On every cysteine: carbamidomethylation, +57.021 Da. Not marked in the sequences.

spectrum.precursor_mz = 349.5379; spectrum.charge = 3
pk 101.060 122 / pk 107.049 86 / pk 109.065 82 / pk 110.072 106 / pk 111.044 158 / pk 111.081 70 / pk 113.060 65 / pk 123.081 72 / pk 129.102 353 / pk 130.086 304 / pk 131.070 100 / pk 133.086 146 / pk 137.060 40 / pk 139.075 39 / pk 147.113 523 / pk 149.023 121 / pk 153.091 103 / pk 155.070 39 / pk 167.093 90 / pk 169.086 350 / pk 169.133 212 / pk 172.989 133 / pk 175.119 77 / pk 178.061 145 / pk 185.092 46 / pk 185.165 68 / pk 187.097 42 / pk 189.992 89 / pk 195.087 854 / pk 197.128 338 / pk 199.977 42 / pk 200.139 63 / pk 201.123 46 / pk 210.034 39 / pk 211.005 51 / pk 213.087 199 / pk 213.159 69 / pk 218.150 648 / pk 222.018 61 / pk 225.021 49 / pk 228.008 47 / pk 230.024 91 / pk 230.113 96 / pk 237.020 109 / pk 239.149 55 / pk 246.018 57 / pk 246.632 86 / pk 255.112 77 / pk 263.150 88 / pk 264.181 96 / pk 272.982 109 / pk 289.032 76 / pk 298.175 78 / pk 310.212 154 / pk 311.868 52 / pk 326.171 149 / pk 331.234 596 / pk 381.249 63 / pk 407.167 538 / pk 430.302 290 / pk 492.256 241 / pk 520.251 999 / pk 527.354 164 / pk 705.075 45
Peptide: GHPDLPVIAK [firm, 99%]
Modified residues: none
Formula: C48H79N13O13
Precursor error: -0.2 ppm
Intensity explained: 68%
Bond coverage: 7 of 9
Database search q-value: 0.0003
From protein: Pyruvate kinase 1 (pyk1, Q55863)
Species: Synechocystis sp.
Fragment annotation:
ion	m/z
immonium H	110.07
y1-H2O	129.10
y1-NH3	130.09
y1	147.11
a2	167.09
internal-PV-CO	169.13
internal-PD-CO	185.09
internal-VI-CO	185.17
b2	195.09
internal-PV	197.13
y2-H2O	200.14
y2-NH3	201.12
internal-PD	213.09
internal-VI	213.16
y2	218.15
y5²⁺	264.18
internal-LPV	310.21
internal-PDL	326.17
y3	331.23
internal-PVIA	381.25
b4	407.17
y4	430.30
a5	492.26
b5	520.25
y5	527.35

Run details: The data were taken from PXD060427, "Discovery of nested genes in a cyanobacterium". Sample species: Synechocystis sp. PCC 6803. Recorded for this sample: strain: PCC 6803; material: cells; genotype: wild type with plasmid pVZ322S expressing Slr1079-3xFLAG; treatment: bait: Slr1079-3xFLAG; time: 24 h after rhamnose induction; medium: CD medium (high-density cultivation); extract: anti-FLAG co-immunoprecipitation eluate. The protein sample was treated with trypsin for digestion. Mass spectrometer used: Q Exactive HF. Fragments with a clear isotope pattern were recalculated as singly charged ions.